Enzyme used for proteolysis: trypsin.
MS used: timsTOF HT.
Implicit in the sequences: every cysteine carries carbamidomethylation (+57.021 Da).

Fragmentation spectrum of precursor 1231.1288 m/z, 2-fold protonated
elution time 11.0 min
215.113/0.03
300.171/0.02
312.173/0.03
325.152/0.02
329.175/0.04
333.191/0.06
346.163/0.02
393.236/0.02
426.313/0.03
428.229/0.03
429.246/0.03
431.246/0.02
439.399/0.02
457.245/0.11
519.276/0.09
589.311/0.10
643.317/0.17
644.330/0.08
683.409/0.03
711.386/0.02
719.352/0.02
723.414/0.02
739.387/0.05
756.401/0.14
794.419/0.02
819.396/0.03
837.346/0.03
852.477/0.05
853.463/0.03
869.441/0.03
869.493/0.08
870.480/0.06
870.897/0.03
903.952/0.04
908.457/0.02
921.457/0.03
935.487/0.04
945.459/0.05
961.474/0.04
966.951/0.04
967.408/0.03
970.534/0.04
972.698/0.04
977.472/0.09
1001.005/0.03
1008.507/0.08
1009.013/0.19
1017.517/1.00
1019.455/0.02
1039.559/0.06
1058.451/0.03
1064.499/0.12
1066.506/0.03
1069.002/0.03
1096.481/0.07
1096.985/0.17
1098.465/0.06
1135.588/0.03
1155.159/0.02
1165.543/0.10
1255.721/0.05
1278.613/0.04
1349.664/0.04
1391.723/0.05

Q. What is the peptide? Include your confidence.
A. AEARINTQWLLTSGTTEANAWK [99%]

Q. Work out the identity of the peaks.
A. 333.191 y2; 589.311 y5; 819.396 y7; 977.472 y9; 1064.499 y10; 1165.543 y11; 1278.613 y12; 1391.723 y13; 903.952 y16 2+; 1017.517 y18 2+; 428.229 b4; 756.401 b7; 1008.507 y18-H2O 2+; 1009.013 y18-NH3 2+; 739.387 b7-NH3; 300.171 WL internal

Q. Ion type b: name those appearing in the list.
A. b4 and b7.

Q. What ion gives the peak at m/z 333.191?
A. The ion y2 gives the peak at m/z 333.191; it corresponds to the last 2 residues (WK), charge 1+.

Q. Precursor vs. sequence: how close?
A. From the calculated m/z, 1231.1271, an error of +1.3 ppm follows.